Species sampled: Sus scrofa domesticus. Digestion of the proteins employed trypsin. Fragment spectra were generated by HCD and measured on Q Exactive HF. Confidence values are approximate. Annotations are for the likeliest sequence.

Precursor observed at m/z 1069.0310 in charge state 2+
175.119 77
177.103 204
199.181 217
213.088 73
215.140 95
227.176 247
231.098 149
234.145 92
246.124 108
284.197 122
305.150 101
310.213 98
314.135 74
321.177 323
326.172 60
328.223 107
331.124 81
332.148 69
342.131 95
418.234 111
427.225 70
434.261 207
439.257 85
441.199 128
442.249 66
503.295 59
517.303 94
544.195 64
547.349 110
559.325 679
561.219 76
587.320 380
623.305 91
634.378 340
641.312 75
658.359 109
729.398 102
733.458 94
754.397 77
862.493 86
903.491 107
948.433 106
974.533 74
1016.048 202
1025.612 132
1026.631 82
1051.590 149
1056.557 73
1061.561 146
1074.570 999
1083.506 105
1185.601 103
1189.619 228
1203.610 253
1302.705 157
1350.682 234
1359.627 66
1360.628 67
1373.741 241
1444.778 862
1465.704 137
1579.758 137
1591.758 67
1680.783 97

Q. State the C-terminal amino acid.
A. Lysine, written K.

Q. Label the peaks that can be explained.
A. 199.18 is a2 | 227.18 is b2 | 234.15 is y2 | 310.21 is b3-H2O | 314.14 is int(TET-H2O) | 321.18 is y3 | 328.22 is b3 | 331.12 is int(TND) | 332.15 is int(TET) | 342.13 is int(EPD) | 434.26 is y4 | 439.26 is b4-H2O | 441.20 is int(PDEV) | 547.35 is y5 | 634.38 is y6 | 641.31 is int(PDEVSL) | 733.46 is y7 | 862.49 is y8 | 1056.56 is y10-H2O | 1074.57 is y10 | 1185.60 is y11-H2O | 1203.61 is y11 | 1350.68 is y12 | 1465.70 is y13 | 1579.76 is y14 | 1680.78 is y15

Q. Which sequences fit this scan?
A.
- LLTETNDFEPDEVSLLSSK 0.99

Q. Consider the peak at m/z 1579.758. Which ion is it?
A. m/z: 1579.758 | Ion: y14 | Description: the last 14 residues (NDFEPDEVSLLSSK), charge 1+

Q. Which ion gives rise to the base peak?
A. The signal at m/z 1074.570 is annotated y10: the last 10 residues (PDEVSLLSSK), charge 1+.

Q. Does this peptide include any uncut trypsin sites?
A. None present.